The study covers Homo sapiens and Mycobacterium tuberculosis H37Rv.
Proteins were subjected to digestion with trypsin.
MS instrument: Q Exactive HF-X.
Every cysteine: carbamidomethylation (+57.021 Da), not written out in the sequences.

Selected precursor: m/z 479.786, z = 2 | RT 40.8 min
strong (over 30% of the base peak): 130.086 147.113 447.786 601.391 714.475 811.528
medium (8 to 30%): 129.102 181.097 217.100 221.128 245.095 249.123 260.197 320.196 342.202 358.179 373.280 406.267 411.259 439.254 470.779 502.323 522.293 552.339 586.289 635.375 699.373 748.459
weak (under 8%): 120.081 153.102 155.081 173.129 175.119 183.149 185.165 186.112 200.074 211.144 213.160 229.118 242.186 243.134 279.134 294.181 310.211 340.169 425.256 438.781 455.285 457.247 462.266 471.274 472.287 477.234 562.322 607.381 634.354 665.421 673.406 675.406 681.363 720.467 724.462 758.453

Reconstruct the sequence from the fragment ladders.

Precursor record: m/z 479.786 | charge 2+ | neutral mass 957.557 Da.

Take water plus a proton (19.018) as the start and read the y series from the C-terminus:
y1 147.113: +128.095 = K
y2 260.197: +113.084 = L/I
y3 373.280: +113.083 = L/I
y4 502.323: +129.043 = E
y5 601.391: +99.068 = V
y6 714.475: +113.084 = L/I
y7 811.528: +97.053 = P
The last y ion falls 147.04 short of MH+, which corresponds to M(+15.99)

b ions read from the N-terminal end; the starting point is a proton (1.007):
b2 245.095: +244.088 = maybe D + E, or M(+15.99) + P; order not shown
b3 358.179: +113.084 = L/I
b4 457.247: +99.068 = V
b5 586.289: +129.042 = E
b6 699.373: +113.084 = L/I
Final b -> MH+ less water: 241.18 = maybe K + L/I; order not shown

The spectrum matches M[Oxidation]PLVEIIK, whose calculated mass is 957.557 Da. The ladders do not distinguish L from I.

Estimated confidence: 99%
What each peak is: y1-H2O+ 129.102, y1-NH3+ 130.086, y1+ 147.113, b2-CH4SO+ 181.097, int(PL-CO) 183.149, int(LV-CO) 185.165, int(PL) 211.144, int(LV) 213.160, a2+ 217.100, int(VE) 229.118, y2-H2O+ 242.186, int(EI) 243.134, b2+ 245.095, y2+ 260.197, b3-CH4SO+ 294.181, int(PLV) 310.211, b3-H2O+ 340.169, int(LVE) 342.202, b3+ 358.179, y3+ 373.280, y7++ 406.267, int(PLVE) 439.254, precursor-CH4SO++ 447.786, int(LVEI) 455.285, b4+ 457.247, precursor-H2O++ 470.779, precursor-NH3++ 471.274, y4+ 502.323, b5-CH4SO+ 522.293, int(PLVEI) 552.339, b5+ 586.289, y5+ 601.391, b6-CH4SO+ 635.375, int(PLVEII) 665.421, b6-H2O+ 681.363, b6+ 699.373, y6+ 714.475, b7-CH4SO+ 748.459, y7+ 811.528